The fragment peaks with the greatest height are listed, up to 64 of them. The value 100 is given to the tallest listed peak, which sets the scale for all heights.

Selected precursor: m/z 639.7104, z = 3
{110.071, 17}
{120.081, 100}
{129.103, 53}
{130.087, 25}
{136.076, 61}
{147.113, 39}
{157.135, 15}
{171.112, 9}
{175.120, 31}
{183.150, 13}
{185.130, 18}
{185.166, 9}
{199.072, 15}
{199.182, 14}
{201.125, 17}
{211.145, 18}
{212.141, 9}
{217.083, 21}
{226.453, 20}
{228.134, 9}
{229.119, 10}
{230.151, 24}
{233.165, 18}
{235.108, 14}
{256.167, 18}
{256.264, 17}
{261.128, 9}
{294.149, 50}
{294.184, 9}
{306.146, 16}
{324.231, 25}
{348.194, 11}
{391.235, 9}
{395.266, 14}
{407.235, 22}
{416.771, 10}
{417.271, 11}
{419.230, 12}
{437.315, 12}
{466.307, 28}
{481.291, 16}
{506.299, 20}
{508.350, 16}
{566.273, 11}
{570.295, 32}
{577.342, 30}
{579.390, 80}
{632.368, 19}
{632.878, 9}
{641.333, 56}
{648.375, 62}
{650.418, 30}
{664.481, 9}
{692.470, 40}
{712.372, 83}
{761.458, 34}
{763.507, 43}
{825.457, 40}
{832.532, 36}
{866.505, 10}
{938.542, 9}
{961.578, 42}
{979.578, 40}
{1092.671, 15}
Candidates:
1. IPLIAALASELLAAYLM(ox)K | very strong, 98%
PTMs: oxidation on M17; Calculated monoisotopic mass: 1916.1057 Da; Mass error: +1.9 ppm; Matched intensity: 73%; Measured neutral mass: 1916.109 Da; Order not shown by the fragments: I1-P2, S9-E10
Explained peaks: 129.103: y1-H2O; 130.087: y1-NH3; 136.076: immonium Y; 147.113: y1; 157.135: internal-IA-CO; 183.150: a2; 185.130: internal-IA; 199.072: internal-SE-H2O; 211.145: b2; 217.083: internal-SE; 230.151: y2-CH4SO; 235.108: internal-AY; 256.167: internal-IAA; 261.128: internal-LM(ox); 294.149: y2; 306.146: internal-AAY; 324.231: b3; 348.194: internal-AYL; 395.266: internal-PLIA; 407.235: y3; 419.230: internal-LAAY; 437.315: b4; 466.307: internal-PLIAA; 506.299: y4-CH4SO; 508.350: b5; 570.295: y4; 579.390: b6; 641.333: y5; 648.375: y6-CH4SO; 664.481: a7; 692.470: b7; 712.372: y6; 761.458: y7-CH4SO; 763.507: b8; 825.457: y7; 832.532: b9-H2O; 938.542: y8; 961.578: b10-H2O; 979.578: b10; 1092.671: b11

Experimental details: The peptides come from proteins digested with trypsin. Frag. method: HCD.